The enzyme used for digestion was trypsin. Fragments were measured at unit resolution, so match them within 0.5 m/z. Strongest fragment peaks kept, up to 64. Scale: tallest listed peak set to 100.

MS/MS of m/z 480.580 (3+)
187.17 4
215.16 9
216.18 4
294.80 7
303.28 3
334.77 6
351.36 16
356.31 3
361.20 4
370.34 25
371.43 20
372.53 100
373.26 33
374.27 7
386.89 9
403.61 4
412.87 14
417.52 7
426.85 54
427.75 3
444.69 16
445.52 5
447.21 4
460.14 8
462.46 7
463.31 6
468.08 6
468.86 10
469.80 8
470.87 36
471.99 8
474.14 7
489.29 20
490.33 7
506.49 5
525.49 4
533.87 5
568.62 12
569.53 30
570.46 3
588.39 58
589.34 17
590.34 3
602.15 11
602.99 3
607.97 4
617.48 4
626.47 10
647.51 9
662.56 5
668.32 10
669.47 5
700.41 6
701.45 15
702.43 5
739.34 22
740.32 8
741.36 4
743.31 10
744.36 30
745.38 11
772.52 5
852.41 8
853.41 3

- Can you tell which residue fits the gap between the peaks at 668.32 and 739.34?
  Here the gap is 71.02, a match for alanine (A) with its residue mass of 71.04.

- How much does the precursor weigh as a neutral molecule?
  Subtract 1.00728 from the m/z and multiply the result by 3: 1438.718 Da.

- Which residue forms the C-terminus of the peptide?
  Residue: lysine (K).

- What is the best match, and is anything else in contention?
  MGHAAAEALVDAGVK
Estimated confidence: secure

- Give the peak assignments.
  303.28 (y3), 334.77 (b7++), 351.36 (y7++), 370.34 (b8++), 386.89 (y8++), 426.85 (b9++), 489.29 (y5), 490.33 (y5 M+1), 533.87 (b11++), 569.53 (b12++), 588.39 (y6), 589.34 (y6 M+1), 626.47 (y13++), 647.51 (b14++), 668.32 (b7), 669.47 (b7 M+1), 701.45 (y7), 702.43 (y7 M+1), 739.34 (b8), 740.32 (b8 M+1), 772.52 (y8), 852.41 (b9), 853.41 (b9 M+1)